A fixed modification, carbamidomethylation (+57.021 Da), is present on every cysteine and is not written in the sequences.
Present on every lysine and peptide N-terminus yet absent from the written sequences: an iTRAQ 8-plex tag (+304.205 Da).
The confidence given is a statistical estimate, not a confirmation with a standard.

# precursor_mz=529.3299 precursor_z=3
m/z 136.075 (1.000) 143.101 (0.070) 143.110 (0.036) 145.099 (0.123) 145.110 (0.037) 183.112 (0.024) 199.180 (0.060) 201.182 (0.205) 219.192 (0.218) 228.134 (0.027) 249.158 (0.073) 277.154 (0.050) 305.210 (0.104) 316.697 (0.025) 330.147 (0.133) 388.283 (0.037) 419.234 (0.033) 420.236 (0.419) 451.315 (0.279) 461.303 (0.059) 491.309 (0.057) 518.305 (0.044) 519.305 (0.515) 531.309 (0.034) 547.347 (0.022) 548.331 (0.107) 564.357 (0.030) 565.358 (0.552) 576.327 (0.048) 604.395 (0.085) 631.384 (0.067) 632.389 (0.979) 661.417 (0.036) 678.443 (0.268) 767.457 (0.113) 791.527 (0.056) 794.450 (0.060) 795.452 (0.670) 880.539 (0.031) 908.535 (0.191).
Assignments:
m/z 451.32: y1+ +K
m/z 565.36: y2+ +N
m/z 678.44: y3+ +L
m/z 791.53: y4+ +L
m/z 420.24: b1+ +D
m/z 519.31: b2+ +V
m/z 632.39: b3+ +L
m/z 795.45: b4+ +Y
m/z 908.54: b5+ +L
m/z 547.35: y2-H2O+
m/z 548.33: y2-NH3+
m/z 661.42: y3-NH3+
m/z 491.31: a2+
m/z 604.40: a3+
m/z 767.46: a4+
m/z 880.54: a5+
m/z 228.13: int. LN
m/z 249.16: int. LY-CO
m/z 277.15: int. LY
m/z 136.08: imm Y
m/z 305.21: intact tag
Best hit: DVLYLLNK [firm]
Mods: only the fixed ones
Theoretical neutral mass: 1584.9701 Da
Explained intensity: 81%
Backbone bonds with an ion: 7 of 7
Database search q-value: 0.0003
Observed mass: 1584.968 Da
Residues the ladder does not order: none

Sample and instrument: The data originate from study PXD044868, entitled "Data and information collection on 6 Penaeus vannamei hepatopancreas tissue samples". In terms of species, the sample is from Penaeus vannamei. Sample conditions: material: hepatopancreas; treatment: white spot syndrome virus infection; time: 12 h post infection. Protease used: trypsin. What were the spectra measured on? Q Exactive HF.